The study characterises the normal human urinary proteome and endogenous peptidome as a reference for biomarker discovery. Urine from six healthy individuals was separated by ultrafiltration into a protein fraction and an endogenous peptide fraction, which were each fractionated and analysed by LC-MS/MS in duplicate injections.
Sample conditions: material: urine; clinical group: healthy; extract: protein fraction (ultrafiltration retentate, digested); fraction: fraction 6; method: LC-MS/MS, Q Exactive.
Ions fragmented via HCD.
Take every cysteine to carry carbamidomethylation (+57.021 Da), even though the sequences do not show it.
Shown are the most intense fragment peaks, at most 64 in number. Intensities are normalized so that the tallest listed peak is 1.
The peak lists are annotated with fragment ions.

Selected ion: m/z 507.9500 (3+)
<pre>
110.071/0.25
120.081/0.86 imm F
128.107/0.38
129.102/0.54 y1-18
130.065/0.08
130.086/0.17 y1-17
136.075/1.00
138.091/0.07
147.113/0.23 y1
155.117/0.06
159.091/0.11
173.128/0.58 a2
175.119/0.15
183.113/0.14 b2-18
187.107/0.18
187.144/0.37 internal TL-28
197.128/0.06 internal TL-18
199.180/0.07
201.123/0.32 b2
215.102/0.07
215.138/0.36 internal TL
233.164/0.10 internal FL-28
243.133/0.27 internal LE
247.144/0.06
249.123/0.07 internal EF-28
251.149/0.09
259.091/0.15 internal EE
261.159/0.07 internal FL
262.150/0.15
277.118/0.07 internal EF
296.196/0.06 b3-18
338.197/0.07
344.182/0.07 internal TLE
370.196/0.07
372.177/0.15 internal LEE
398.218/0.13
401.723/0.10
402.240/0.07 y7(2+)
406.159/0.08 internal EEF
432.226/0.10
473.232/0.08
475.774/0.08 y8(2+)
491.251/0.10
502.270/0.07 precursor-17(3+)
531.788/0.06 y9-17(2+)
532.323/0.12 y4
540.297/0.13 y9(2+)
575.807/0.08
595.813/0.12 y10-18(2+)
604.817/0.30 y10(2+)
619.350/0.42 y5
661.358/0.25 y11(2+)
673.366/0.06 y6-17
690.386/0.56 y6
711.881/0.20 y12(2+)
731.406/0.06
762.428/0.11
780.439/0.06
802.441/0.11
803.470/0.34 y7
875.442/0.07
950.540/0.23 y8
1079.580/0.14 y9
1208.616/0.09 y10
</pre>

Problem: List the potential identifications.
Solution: VTLEEFLASTQRK, 0.99

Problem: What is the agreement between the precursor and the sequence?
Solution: The mass error is +5.5 ppm, as the calculated m/z is 507.9472.

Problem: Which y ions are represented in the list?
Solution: y1, y4, y5, y6, y7, y8, y9, y10, y11 and y12.